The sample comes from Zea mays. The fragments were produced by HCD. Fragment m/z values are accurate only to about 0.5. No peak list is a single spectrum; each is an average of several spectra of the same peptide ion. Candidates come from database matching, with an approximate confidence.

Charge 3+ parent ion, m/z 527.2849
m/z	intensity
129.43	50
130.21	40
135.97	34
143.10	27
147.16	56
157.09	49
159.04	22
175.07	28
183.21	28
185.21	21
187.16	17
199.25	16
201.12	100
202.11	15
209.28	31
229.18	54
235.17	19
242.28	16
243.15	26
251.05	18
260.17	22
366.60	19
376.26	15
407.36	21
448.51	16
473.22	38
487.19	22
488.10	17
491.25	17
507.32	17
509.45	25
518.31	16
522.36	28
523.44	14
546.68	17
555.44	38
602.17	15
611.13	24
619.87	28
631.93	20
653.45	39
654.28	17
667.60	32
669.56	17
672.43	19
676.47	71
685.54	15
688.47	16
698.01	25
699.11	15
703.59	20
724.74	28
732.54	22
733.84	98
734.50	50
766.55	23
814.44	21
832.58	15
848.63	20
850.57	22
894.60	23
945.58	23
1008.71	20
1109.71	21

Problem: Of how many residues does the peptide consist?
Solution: 13 residues in total.

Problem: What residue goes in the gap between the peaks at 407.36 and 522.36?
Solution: Observed 115.00, residue mass 115.03, matched to aspartate (D).

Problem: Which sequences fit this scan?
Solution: IDLETNKIMDFIK
Est. probability: 0.99
Other candidates: none close

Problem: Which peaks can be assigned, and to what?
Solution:
147.16,y(1)
201.12,a(2)
229.18,b(2)
242.28,y(2)-H2O
243.15,y(2)-NH3
260.17,y(2)
407.36,y(3)
522.36,y(4)
555.44,y(9)(2+)
619.87,y(10)(2+)
653.45,y(5)
654.28,y(5) isotope
676.47,y(11)(2+)
733.84,y(12)(2+)
766.55,y(6)
814.44,b(7)
894.60,y(7)
1008.71,y(8)
1109.71,y(9)

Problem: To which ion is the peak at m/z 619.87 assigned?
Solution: The ion observed at m/z 619.87 is y(10)(2+). It represents the last 10 residues (ETNKIMDFIK), charge 2+.

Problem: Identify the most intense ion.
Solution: At m/z 201.12: a(2), corresponding to the first 2 residues (ID), charge 1+, minus CO.

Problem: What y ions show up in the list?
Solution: y1, y2, y3, y4, y5, y6, y7, y8, y9, y10, y11 and y12.